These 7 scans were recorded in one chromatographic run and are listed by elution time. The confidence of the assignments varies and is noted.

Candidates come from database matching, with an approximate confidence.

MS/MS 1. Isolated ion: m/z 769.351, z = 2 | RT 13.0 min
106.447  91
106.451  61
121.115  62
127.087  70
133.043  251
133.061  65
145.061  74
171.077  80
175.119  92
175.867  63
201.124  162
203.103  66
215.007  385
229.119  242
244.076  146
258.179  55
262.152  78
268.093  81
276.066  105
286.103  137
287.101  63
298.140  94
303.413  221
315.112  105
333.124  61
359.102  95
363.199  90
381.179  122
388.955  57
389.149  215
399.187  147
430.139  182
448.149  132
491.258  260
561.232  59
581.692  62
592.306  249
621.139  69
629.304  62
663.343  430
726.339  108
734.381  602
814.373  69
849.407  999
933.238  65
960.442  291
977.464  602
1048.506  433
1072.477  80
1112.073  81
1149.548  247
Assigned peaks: 175.119 y1, 262.152 y2, 363.199 y3, 491.258 y5, 592.306 y6, 663.343 y7, 734.381 y8, 849.407 y9, 977.464 y10, 1048.506 y11, 1149.548 y12, 229.119 b2, 389.149 b3, 561.232 b5, 960.442 y10-NH3, 201.124 a2, 276.066 int(DC(+57.02)), 315.112 int(C(+57.02)TA-H2O), 333.124 int(C(+57.02)TA), 448.149 int(DC(+57.02)TA), 133.043 immonium C(cam)
Likeliest peptide: IDC(+57.02)TAQN(+0.98)AATGATSR (99%)
Calculated mass: 1536.6838 Da
Species: Candidatus Nitrospira

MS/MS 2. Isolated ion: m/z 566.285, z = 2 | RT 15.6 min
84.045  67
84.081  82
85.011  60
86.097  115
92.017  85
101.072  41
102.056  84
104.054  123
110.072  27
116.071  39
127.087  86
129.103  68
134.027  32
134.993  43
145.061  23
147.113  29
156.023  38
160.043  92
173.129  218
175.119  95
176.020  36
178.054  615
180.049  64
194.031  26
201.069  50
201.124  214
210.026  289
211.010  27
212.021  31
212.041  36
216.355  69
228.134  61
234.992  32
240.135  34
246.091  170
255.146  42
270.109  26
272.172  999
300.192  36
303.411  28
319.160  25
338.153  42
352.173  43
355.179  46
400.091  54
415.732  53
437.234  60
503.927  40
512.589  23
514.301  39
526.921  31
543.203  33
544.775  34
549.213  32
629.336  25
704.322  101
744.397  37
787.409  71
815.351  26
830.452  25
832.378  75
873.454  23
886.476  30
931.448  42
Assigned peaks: 175.119 y1, 272.172 y2, 629.336 y5, 787.409 y7, 886.476 y8, 246.091 b2, 255.146 y2-NH3, 104.054 immonium M
Likeliest peptide: MNVGTAK(+43.01)DPR (75%)

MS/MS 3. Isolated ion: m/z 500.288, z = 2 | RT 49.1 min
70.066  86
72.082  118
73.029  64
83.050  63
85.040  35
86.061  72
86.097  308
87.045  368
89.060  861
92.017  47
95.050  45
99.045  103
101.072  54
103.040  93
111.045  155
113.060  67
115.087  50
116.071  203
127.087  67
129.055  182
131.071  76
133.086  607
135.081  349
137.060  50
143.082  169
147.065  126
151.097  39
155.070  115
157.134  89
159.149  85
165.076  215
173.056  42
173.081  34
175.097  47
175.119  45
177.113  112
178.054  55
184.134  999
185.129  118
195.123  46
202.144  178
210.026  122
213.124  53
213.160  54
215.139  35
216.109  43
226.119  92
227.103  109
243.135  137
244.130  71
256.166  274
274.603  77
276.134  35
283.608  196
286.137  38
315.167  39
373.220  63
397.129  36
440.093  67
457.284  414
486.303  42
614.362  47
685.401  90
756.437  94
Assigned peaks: 175.119 y1, 373.220 y3, 486.303 y4, 614.362 y5, 685.401 y6, 756.437 y7, 244.130 b2, 315.167 b3, 226.119 b2-H2O, 70.066 immonium P, 86.097 immonium L/I, 101.072 immonium Q
Likeliest peptide: (+43.01)-SLAAQLPTR (35%)

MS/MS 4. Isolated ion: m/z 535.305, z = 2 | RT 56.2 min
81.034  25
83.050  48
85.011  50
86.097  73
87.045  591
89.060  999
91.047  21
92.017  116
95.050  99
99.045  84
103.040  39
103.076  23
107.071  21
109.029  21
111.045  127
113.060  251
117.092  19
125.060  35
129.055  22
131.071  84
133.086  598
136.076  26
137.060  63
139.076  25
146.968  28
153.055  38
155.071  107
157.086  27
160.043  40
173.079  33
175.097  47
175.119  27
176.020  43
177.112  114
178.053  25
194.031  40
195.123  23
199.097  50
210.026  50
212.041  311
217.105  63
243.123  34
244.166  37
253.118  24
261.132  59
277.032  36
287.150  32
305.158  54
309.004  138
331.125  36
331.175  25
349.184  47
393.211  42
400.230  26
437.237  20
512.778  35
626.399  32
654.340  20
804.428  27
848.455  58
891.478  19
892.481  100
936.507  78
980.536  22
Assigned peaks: -
Likeliest peptide: no reliable match

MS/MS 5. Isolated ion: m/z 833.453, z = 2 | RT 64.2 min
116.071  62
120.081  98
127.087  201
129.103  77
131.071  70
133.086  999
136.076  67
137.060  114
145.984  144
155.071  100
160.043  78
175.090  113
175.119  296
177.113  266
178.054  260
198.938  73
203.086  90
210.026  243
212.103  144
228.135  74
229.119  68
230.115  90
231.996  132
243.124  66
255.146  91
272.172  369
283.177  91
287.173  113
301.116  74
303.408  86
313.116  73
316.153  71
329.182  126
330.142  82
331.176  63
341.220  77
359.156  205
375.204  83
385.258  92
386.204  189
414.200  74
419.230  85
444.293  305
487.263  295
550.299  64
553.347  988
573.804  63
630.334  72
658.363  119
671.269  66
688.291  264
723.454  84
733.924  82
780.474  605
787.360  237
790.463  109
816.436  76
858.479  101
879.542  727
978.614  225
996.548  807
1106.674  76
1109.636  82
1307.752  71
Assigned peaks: 175.119 y1, 272.172 y2, 385.258 y3, 553.347 y5, 723.454 y7, 780.474 y8, 879.542 y9, 978.614 y10, 1106.674 y11, 1307.752 y13, 230.115 b2, 359.156 b3, 688.291 b6, 787.360 b7, 255.146 y2-NH3, 212.103 b2-H2O, 671.269 b6-NH3, 228.135 int(QV), 229.119 int(VE), 316.153 int(VES), 330.142 int(SNQ)
Likeliest peptide: (+43.01)-SVESNQVVGGIPALPR (85%)
Calculated mass: 1664.8846 Da
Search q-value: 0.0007
Species: Candidatus Nitrospira

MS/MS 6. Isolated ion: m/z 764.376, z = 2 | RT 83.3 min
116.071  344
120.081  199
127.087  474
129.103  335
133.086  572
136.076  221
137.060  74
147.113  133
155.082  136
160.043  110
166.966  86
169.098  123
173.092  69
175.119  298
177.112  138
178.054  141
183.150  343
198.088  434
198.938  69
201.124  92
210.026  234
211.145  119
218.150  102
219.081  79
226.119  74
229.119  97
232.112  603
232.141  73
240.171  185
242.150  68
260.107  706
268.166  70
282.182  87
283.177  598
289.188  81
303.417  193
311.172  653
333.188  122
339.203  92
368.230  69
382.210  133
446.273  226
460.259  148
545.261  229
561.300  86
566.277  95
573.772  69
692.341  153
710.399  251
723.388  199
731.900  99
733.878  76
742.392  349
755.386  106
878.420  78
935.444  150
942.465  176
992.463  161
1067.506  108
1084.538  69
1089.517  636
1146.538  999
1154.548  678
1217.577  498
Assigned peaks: 175.119 y1, 942.465 y8, 1154.548 y10, 260.107 b2, 232.112 a2, 136.076 immonium Y
Likeliest peptide: C(+57.02)VIPDSSYAPVYR as its M+1 isotope (40%)

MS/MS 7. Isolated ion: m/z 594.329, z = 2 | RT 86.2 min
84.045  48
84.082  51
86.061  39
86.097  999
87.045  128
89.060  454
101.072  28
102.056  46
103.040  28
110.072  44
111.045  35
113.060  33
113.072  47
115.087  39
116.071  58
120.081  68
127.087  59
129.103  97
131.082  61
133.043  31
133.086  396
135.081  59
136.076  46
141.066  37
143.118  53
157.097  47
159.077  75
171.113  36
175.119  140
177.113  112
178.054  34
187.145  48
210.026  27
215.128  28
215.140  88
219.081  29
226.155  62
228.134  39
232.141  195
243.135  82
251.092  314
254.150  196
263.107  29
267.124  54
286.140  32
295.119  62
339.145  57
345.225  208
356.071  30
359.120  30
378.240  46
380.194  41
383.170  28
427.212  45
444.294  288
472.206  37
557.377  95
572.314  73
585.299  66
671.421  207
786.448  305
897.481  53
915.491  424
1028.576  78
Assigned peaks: 175.119 y1, 232.141 y2, 345.225 y3, 444.294 y4, 557.377 y5, 671.421 y6, 786.448 y7, 915.491 y8, 1028.576 y9, 159.077 b2, 897.481 y8-H2O, 141.066 b2-H2O, 254.150 b3-H2O, 131.082 a2, 143.118 int(LG-CO), 171.113 int(LG), 187.145 int(TI-CO), 215.140 int(TI), 228.134 int(NI), 243.135 int(IE), 359.120 int(EDN), 472.206 int(IEDN), 84.045 immonium E-H2O, 86.097 immonium L/I, 102.056 immonium E
Likeliest peptide: GTIEDNIVLGR as its M+1 isotope (99%)
Calculated mass: 1185.6354 Da
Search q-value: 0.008
Species: Candidatus Nitrospira

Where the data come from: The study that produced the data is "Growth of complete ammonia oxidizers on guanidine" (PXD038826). The sample material stems from Candidatus Nitrospira inopinata. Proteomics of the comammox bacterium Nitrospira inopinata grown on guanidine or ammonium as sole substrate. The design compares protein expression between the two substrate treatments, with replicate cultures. Cells lysed in urea/thiourea, reduced with DTT, alkylated with iodoacetamide, trypsin digested, desalted on C18 ZipTips; nanoLC-MS on Q Exactive HF, Orbitrap MS 350-1550 m/z at 120,000 resolution. Digestion of the proteins employed trypsin. The mass spectrometer used was Q Exactive HF, with HCD as the fragmentation method.